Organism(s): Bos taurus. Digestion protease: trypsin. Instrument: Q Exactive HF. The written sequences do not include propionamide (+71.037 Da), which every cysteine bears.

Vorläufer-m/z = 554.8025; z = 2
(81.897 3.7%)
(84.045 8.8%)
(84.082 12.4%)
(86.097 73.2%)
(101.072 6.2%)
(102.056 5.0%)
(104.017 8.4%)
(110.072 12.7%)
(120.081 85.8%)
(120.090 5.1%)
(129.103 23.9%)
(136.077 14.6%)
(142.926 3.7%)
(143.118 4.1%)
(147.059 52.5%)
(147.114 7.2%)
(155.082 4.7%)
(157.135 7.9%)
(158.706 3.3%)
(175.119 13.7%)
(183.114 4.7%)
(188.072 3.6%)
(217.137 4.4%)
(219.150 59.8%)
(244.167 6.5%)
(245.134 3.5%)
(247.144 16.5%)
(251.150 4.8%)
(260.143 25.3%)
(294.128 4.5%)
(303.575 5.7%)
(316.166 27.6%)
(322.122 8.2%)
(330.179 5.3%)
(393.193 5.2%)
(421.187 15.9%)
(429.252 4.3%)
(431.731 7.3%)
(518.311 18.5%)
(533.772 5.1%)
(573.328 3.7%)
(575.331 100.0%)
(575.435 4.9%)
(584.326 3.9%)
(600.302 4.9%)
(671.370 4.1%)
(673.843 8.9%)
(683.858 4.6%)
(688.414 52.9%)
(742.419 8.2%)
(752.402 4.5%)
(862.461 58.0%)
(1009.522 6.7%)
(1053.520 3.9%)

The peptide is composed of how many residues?
9 amino acid residues.

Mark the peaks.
{"Imm-L/I": 86.097, "Imm-F": 120.081, "GP internal": 155.082, "y1": 175.119, "a2": 219.150, "b2": 247.144, "FC-CO internal": 294.128, "FC internal": 322.122, "a3": 393.193, "b3": 421.187, "y7++": 431.731, "y4": 518.311, "y5": 575.331, "y6": 688.414, "y7": 862.461, "y8": 1009.522}

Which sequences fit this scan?
VFCIGPVFR (prob. 0.99)

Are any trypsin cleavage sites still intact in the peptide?
Count: 0.

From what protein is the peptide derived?
Aspartate--tRNA ligase, cytoplasmic (DARS1, Q3SYZ4), residues 265 to 273.